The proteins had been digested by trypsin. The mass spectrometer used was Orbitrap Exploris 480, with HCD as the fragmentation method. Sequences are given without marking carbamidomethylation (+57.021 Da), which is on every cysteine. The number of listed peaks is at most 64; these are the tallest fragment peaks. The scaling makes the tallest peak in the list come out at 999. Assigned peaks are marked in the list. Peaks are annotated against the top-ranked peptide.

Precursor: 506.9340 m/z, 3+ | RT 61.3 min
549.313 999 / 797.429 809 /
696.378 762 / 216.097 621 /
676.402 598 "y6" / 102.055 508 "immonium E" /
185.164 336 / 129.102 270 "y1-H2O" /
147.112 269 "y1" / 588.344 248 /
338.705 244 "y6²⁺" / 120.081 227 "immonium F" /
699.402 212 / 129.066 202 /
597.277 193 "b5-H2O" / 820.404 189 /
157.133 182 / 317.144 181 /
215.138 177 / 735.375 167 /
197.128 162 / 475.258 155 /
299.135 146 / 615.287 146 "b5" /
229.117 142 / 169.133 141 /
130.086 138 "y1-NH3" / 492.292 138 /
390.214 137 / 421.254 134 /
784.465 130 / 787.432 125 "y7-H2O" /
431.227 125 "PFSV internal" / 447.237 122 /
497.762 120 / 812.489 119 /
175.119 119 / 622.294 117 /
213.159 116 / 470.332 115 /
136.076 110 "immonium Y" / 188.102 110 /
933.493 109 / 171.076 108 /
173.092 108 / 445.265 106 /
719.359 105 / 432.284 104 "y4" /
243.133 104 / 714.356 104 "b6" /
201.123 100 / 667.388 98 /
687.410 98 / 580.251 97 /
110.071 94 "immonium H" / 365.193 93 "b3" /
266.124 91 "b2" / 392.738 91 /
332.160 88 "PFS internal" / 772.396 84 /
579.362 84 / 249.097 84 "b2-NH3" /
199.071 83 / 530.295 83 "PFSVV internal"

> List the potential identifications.
QHVYSVEPFSVVK - 99%
Apparently also in the isolation window: TNTFGAVFR, charge 2, m/z 506.76; its peaks: y1 = 175.119, b2 = 216.097, b3 = 317.144, y3 = 421.254, y4 = 492.292, y5 = 549.313, y6 = 696.378, y7 = 797.429